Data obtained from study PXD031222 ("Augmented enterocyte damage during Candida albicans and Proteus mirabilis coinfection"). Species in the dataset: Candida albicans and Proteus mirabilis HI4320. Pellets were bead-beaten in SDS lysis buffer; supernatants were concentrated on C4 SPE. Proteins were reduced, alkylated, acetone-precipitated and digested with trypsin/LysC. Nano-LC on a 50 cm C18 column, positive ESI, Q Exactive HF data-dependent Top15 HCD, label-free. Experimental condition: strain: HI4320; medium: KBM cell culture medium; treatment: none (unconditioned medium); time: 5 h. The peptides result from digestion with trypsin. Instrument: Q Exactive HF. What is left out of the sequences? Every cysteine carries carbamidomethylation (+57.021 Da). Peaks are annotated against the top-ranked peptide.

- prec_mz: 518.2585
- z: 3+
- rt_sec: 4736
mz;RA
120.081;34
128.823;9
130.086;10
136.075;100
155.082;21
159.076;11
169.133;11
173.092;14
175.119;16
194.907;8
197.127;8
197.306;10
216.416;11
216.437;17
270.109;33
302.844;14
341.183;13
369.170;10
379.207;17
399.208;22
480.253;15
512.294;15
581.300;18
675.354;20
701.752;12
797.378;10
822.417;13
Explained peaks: 175.119 y1, 379.207 y3, 480.253 y4, 581.300 y5, 797.378 y7, 159.076 a2, 120.081 imm(F)
Best candidate: DAQGALTVSETTFGR
How sure: highly likely, 90%
Alternatives: -
Mods: none
Formula: C65H105N19O25
Calculated monoisotopic mass: 1551.7529 Da
Precursor error: +0.5 ppm
Explained intensity: 25%
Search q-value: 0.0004
From protein: Large ribosomal subunit protein uL4 (rplD, B4F1I5)
Residues: 7-21
Organism: Proteus mirabilis
Neutral mass: 1551.754 Da
Order not shown by the fragments: D1-V8, S9-E10, F13-G14